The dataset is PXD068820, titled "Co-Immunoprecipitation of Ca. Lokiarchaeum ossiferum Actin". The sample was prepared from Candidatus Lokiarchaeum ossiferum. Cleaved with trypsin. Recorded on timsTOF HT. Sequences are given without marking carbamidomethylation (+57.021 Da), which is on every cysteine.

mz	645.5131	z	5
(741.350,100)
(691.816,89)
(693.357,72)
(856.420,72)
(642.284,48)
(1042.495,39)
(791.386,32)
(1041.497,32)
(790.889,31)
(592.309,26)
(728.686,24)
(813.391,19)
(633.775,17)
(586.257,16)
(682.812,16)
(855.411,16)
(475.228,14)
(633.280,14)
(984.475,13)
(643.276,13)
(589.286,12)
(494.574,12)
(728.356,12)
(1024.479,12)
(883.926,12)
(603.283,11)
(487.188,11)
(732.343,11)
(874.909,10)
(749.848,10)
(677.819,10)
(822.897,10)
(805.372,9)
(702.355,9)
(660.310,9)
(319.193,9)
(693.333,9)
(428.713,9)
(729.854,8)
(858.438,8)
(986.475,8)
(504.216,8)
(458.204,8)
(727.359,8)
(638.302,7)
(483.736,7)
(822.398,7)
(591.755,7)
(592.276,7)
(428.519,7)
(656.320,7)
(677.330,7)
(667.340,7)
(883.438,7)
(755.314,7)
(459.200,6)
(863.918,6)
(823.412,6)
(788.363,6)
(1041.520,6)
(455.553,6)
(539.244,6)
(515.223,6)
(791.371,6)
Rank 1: RHNMKPEECTVVVQGFGNVGQYTCLTAK - near certain
Molecular formula: C137H219N41O43S3; Theoretical neutral mass: 3222.5373 Da; Mass error: -2.5 ppm; Cleavages seen: 16 of 27; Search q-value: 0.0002; Protein: Glutamate dehydrogenase (NEF87_004432, A0ABY6HZ48); Protein positions: 204-231; Protein's organism: Candidatus Lokiarchaeum; Observed mass: 3222.529 Da; Residues whose order the peaks leave open: R1-M4, P6-C9, Q14-G15, G17-N18, C24-L25, T26-K28
Annotated peaks:
319.193 y3
428.519 b10^3+
428.713 y7^2+
483.736 y8-18^2+
494.574 b12^3+
539.244 b4
589.286 b15^3+
591.755 b9^2+
592.309 y5
633.280 b10-18^2+
633.775 b10-17^2+
638.302 b16^3+
642.284 b10^2+
656.320 y12^2+
667.340 b5
682.812 b11-18^2+
691.816 b11^2+
693.357 y6
728.356 b19^3+
728.686 b19^3+ isotope
729.854 y13^2+
732.343 b12-18^2+
741.350 b12^2+
749.848 y14-17^2+
790.889 b13^2+
791.386 b13^2+ isotope
813.391 y15-18^2+
822.398 y15^2+
822.897 y15^2+ isotope
856.420 y7
874.909 b15-17^2+
883.438 b15^2+
984.475 y8
1024.479 y9-17
1041.497 y9
1042.495 b18^2+